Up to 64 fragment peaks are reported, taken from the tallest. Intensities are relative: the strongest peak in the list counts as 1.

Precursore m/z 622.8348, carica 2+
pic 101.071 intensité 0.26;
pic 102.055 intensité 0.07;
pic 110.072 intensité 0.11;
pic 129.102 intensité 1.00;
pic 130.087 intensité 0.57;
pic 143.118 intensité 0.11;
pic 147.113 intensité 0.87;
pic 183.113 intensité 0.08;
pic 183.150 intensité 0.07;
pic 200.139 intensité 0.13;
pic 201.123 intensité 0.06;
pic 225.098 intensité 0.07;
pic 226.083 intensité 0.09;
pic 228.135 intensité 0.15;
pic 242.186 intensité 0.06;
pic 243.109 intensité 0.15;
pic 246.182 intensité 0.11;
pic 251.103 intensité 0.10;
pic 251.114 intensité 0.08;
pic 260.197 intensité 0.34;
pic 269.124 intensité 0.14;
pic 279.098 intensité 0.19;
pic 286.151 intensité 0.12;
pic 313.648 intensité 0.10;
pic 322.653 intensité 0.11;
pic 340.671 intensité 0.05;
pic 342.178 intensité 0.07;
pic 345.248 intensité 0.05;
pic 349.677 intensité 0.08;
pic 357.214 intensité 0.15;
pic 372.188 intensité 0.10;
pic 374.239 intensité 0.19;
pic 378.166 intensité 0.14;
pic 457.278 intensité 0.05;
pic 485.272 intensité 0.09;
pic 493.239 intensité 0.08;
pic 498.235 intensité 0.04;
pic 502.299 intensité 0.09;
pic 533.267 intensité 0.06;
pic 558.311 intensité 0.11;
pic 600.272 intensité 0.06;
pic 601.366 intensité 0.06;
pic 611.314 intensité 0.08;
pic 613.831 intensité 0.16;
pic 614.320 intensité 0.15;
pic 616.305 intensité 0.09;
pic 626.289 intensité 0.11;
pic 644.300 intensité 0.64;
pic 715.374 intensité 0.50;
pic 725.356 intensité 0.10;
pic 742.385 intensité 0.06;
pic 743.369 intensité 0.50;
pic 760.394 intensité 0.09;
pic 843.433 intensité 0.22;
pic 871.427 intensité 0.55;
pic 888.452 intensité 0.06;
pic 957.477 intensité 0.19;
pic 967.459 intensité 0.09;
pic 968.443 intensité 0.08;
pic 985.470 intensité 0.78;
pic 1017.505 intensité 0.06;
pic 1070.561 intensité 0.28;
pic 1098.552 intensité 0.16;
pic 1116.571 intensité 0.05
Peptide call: ERETQVQNLK - very high
Formula: C51H89N17O19 | Matched intensity: 83% | Protein match: Thyroid hormone receptor interactor 11 (Trip11, B2RY51) | Position in protein: 646-655 | Protein's organism: Mus musculus
Marked peaks: 129.102 (y1-H2O), 147.113 (y1), 985.470 (b8), 644.300 (b5), 130.087 (y1-NH3), 871.427 (b7), 743.369 (b6), 715.374 (a6), 260.197 (y2), 1070.561 (a9), 101.071 (immonium Q), 843.433 (a7), 374.239 (y3), 957.477 (a8), 1098.552 (b9), 613.831 (prec-H2O^2), 228.135 (QV internal), 243.109 (QN internal), 614.320 (prec-NH3^2), 357.214 (y3-NH3), 269.124 (b2-NH3), 200.139 (QV-CO internal), 286.151 (b2), 322.653 (b5^2), 558.311 (y9^2), 626.289 (b5-H2O), 313.648 (b5-H2O^2), 725.356 (b6-H2O), 372.188 (b6^2), 485.272 (y4-NH3), 502.299 (y4), 967.459 (b8-H2O), 616.305 (a5), 968.443 (b8-NH3), 493.239 (b8^2), 342.178 (VQN internal), 102.055 (a1), 601.366 (y5), 242.186 (y2-H2O), 498.235 (b4-H2O)

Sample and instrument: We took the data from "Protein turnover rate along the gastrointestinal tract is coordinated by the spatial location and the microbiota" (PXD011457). Sample origin: Mus musculus. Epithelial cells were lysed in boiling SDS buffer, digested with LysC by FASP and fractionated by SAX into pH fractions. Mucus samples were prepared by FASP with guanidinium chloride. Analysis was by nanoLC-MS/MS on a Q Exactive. Sample details: fraction: SAX fraction pH 11. MS/MS fragmentation: HCD.